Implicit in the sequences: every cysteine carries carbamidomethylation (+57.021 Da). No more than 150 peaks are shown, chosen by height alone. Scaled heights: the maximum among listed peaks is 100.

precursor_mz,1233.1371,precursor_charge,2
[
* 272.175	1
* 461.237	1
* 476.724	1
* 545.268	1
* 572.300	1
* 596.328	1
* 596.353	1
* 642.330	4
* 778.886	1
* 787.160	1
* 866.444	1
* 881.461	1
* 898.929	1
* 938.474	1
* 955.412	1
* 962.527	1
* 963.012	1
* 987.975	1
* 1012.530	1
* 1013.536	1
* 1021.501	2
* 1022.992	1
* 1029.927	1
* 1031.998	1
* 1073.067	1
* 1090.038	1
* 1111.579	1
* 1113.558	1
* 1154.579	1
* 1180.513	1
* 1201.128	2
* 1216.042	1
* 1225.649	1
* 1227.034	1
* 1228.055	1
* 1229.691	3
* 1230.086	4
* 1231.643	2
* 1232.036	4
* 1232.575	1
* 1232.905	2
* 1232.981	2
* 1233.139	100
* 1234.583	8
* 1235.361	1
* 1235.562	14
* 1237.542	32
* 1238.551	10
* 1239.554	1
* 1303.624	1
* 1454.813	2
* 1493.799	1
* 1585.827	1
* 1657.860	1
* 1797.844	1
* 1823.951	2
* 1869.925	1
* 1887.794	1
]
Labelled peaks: 272.175 = y2 | 596.353 = y6 | 642.330 = b6 | 881.461 = b9 | 938.474 = b10 | 1012.530 = y10 | 1013.536 = y10 13C | 1113.558 = y11 | 1233.139 = parent^2+ | 1823.951 = y19 | 1869.925 = b19
Likeliest peptide: M(ox)PQVVAPAAGPIGFTPM(ox)ATPGVAPR
Conf.: probable, 90%
Not ruled out: none close
Modified residues: oxidation on M1 and oxidation on M17
Calculated mass: 2464.2607 Da
Error: -0.4 ppm
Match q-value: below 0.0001
Measured neutral mass: 2464.260 Da

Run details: Source species: Arabidopsis thaliana. Sample conditions: extract: IgG bead affinity purification, in-gel tryptic digest. Digestion enzyme: trypsin. MS instrument: maXis.